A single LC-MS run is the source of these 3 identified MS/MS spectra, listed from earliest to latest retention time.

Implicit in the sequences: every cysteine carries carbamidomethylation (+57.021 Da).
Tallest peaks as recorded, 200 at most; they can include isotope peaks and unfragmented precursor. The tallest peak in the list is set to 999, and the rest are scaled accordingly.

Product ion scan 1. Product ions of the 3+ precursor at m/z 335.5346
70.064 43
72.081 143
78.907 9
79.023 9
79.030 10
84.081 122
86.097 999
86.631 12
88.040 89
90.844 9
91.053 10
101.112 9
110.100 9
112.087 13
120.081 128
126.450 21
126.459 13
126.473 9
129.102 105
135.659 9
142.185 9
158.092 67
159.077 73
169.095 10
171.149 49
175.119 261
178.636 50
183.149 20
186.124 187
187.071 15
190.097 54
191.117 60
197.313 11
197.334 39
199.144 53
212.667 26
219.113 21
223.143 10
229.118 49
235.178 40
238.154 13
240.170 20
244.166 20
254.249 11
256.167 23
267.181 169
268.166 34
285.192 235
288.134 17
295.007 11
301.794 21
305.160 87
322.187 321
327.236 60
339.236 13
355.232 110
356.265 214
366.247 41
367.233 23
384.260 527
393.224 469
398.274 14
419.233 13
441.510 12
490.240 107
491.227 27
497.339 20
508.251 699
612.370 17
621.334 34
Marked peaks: 175.119 -> y1; 322.187 -> y2; 393.224 -> y3; 508.251 -> y4; 621.334 -> y5; 186.124 -> b2; 285.192 -> b3; 384.260 -> b4; 497.339 -> b5; 612.370 -> b6; 158.092 -> y1-NH3; 305.160 -> y2-NH3; 490.240 -> y4-H2O; 491.227 -> y4-NH3; 169.095 -> b2-NH3; 267.181 -> b3-H2O; 268.166 -> b3-NH3; 366.247 -> b4-H2O; 367.233 -> b4-NH3; 240.170 -> b5-H2O++; 356.265 -> a4; 159.077 -> internal DA-CO; 171.149 -> internal VV-CO; 187.071 -> internal DA; 191.117 -> internal AF-CO; 199.144 -> internal VV; 219.113 -> internal AF; 229.118 -> internal ID; 327.236 -> internal KVV; 72.081 -> imm. V; 84.081 -> imm. K-NH3; 86.097 -> imm. L/I; 88.040 -> imm. D; 112.087 -> imm. R-NH3; 120.081 -> imm. F
Proposed sequence: GKVVIDAFR (high)
Bonds covered: 7 of 8 | From protein: MPN domain-containing protein (SMACR_01502, A0A8S8ZL55)

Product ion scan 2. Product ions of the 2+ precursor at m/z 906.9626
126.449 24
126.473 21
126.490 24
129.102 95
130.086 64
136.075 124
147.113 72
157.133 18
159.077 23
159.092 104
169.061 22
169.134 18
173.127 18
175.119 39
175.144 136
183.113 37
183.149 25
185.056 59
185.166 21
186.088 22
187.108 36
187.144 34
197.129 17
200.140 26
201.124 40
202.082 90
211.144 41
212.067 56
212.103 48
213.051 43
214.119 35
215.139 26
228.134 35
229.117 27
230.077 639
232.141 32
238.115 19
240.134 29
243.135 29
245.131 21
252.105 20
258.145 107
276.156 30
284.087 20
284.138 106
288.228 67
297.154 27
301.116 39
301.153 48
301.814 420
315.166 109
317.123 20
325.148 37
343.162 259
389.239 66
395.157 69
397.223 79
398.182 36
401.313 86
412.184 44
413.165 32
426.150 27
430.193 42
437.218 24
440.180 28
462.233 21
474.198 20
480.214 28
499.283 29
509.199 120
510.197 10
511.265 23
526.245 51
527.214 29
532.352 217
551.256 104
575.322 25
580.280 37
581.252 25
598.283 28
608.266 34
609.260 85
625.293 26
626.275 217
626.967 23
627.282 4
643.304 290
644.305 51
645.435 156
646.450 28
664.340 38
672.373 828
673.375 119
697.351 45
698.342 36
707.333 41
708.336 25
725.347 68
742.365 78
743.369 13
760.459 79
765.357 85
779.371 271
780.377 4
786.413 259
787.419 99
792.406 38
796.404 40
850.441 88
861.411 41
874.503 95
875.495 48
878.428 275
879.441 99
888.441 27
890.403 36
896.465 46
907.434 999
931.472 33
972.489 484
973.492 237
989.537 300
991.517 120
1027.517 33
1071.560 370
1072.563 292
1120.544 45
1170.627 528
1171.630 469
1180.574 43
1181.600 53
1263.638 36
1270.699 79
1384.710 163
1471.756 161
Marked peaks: 147.113 -> y1; 276.156 -> y2; 389.239 -> y3; 575.322 -> y4; 672.373 -> y5; 786.413 -> y6; 972.489 -> y7; 1071.560 -> y8; 1170.627 -> y9; 230.077 -> b2; 343.162 -> b3; 430.193 -> b4; 643.304 -> b6; 742.365 -> b7; 1027.517 -> b9; 129.102 -> y1-H2O; 130.086 -> y1-NH3; 258.145 -> y2-H2O; 212.067 -> b2-H2O; 213.051 -> b2-NH3; 325.148 -> b3-H2O; 412.184 -> b4-H2O; 413.165 -> b4-NH3; 527.214 -> b5-NH3; 625.293 -> b6-H2O; 626.275 -> b6-NH3; 725.347 -> b7-NH3; 202.082 -> a2; 315.166 -> a3; 173.127 -> internal LS-CO; 183.113 -> internal LS-H2O; 200.140 -> internal NL-CO; 201.124 -> internal LS; 212.103 -> internal NP; 214.119 -> internal NV; 215.139 -> internal IE-CO; 228.134 -> internal NL; 243.135 -> internal IE; 284.138 -> internal PW; 301.153 -> internal SNV; 397.223 -> internal PWI; 398.182 -> internal WNP; 511.265 -> internal NPWI; 159.092 -> imm. W; 627.282 -> b6-NH3 iso1; 644.305 -> b6 iso1; 673.375 -> y5 iso1; 743.369 -> b7 iso1; 787.419 -> y6 iso1; 973.492 -> y7 iso1; 1072.563 -> y8 iso1; 1171.630 -> y9 iso1
Proposed sequence: DNLSNVVVWNPWIEK (fairly high)
Bonds covered: 12 of 14 | From protein: Glucose-6-phosphate 1-epimerase (SMACR_04833, A0A8S8ZRA4)

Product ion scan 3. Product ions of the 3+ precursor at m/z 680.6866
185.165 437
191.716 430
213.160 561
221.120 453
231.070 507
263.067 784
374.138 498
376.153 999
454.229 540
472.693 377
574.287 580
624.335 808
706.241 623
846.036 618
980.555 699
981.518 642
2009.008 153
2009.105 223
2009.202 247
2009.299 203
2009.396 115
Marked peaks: 454.229 -> y4; 624.335 -> y6; 980.555 -> y10; 263.067 -> b2; 376.153 -> b3; 574.287 -> b5; 185.165 -> internal IV-CO; 213.160 -> internal IV; 374.138 -> internal PEM(ox)
Proposed sequence: DM(ox)IVVPEM(ox)IGSVIGIYSGK (fairly high)
Bonds covered: 6 of 18 | From protein: 40S ribosomal protein S15 (SMACR_00248, A0A8S9A7A4)

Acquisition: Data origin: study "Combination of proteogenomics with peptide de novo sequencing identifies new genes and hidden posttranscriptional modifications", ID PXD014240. Taxonomy: Sordaria macrospora. Proteogenomics study refining the genome annotation of the model fungus Sordaria macrospora by combining database searches, six-frame translation and de novo peptide sequencing. Wild-type mycelium was grown in different media (BMM, CM, SWG) and for different times (2 to 7 days) to cover developmental and physiological states, including detection of A-to-I RNA editing events. Proteins were subjected to digestion with trypsin.